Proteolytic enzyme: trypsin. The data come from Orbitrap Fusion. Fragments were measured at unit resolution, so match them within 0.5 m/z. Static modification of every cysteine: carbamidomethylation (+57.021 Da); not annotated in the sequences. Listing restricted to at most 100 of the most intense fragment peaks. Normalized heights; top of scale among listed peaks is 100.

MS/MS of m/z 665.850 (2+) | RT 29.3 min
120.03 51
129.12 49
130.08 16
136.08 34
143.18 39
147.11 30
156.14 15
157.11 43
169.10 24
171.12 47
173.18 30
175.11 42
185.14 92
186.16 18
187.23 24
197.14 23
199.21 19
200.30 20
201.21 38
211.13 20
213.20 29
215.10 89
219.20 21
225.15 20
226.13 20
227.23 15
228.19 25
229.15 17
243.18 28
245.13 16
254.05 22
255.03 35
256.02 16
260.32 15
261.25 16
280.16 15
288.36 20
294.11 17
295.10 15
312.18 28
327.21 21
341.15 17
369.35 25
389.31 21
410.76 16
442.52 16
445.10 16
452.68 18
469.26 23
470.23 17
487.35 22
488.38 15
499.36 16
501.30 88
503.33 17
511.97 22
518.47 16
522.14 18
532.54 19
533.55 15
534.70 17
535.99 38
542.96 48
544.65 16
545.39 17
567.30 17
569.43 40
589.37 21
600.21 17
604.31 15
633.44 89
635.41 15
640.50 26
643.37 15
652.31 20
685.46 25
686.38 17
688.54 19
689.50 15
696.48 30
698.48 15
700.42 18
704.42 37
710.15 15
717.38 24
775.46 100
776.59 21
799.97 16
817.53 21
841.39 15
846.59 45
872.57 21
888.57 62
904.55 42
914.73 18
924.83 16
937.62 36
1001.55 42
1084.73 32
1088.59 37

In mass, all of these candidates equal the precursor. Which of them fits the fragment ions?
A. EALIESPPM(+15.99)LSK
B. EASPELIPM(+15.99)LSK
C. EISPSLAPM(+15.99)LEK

Answer: C (EISPSLAPM(+15.99)LEK).

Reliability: 99%
Peak identities: 215.10 [a2] | 633.44 [y5] | 501.30 [y9(2+)] | 129.12 [y1-H2O] | 904.55 [y8] | 1001.55 [y9] | 704.42 [y6] | 1088.59 [y10] | 147.11 [y1] | 243.18 [b2] | 312.18 [b3-H2O] | 389.31 [y3] | 817.53 [y7] | 225.15 [b2-H2O] | 698.48 [b7]